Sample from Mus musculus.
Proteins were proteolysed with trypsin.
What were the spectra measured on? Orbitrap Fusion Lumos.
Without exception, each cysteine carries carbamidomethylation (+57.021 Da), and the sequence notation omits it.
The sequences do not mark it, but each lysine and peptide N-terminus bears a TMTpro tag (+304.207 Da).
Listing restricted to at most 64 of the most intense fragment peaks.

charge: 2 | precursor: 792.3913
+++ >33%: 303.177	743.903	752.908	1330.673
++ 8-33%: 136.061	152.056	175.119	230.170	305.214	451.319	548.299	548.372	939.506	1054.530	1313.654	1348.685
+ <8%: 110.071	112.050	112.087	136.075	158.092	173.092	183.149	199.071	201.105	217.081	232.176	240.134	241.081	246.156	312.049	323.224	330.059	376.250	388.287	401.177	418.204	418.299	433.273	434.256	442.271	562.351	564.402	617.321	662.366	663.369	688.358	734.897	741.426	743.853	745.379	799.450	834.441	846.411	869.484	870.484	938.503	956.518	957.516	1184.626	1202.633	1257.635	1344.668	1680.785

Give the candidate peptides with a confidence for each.
QDS[+79.9663]AGPILDGAR [secure, 99%]

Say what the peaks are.
y1 (175.12), y2 (246.16), y3 (303.18), y4 (418.20), y7 (741.43), y9 (869.48), b1 (433.27), b2 (548.30), y1-NH3 (158.09), y4-NH3 (401.18), y10-H3PO4 (938.50), b3-H3PO4 (617.32), b4-H3PO4 (688.36), b5-H3PO4 (745.38), immonium R-NH3 (112.09), whole tag (305.21)

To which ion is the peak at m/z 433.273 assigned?
Ion b1 is the peak at m/z 433.273: the first residue (Q), charge 1+.

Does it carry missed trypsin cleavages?
Zero.

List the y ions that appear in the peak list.
y1, y2, y3, y4, y7 and y9.

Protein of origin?
Cingulin-like protein 1 (Cgnl1, Q6AW69), residues 282 to 293.